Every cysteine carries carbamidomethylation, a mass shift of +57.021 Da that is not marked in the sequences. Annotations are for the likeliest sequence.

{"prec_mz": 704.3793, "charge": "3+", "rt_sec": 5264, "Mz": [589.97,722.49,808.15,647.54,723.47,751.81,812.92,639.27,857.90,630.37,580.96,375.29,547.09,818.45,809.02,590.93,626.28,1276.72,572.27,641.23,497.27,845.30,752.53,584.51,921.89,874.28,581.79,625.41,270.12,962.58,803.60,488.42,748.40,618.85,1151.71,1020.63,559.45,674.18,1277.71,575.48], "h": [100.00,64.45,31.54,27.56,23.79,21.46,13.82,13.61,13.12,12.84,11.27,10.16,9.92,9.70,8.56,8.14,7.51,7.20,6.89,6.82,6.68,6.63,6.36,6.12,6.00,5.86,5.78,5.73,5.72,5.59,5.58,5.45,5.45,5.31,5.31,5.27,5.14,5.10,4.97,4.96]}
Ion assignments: y3 +LSR 375.29 | y4 +L 488.42 | y5 +H 625.41 | y6 +P 722.49 | y9²⁺ +PCL 547.09 | y10²⁺ +G 575.48 | y11²⁺ +S 618.85 | y12²⁺ +G 647.54 | y14²⁺ +HA 751.81 | y15²⁺ +L 808.15 | y16²⁺ +V 857.90 | b2 +[Formyl]-LQ 270.12 | b4 +QV 497.27 | b7 +LHA 818.45 | b9 +GS 962.58 | b12²⁺ +GPC 639.27 | b15-H2O²⁺ 803.60 | y6 M+1 723.47
Leading candidate: [Formyl]-LQQVLHAGSGPCLPHLLSR, probability 85%
Modifications: formylation on the N-terminus
Calculated mass: 2110.1106 Da
Precursor error: +2.6 ppm
Share of listed intensity explained: 52%
Residues whose order the peaks leave open: L1-Q2, H6-A7, P11-C12, L17-R19

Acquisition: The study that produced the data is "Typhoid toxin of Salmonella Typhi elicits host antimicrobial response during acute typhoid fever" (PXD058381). Sample organism: Homo sapiens. Proteins were proteolysed with trypsin. Mass spectrometer: LTQ Orbitrap Elite. Fragmentation method: CID. Expect fragment mass errors of up to 0.5 m/z.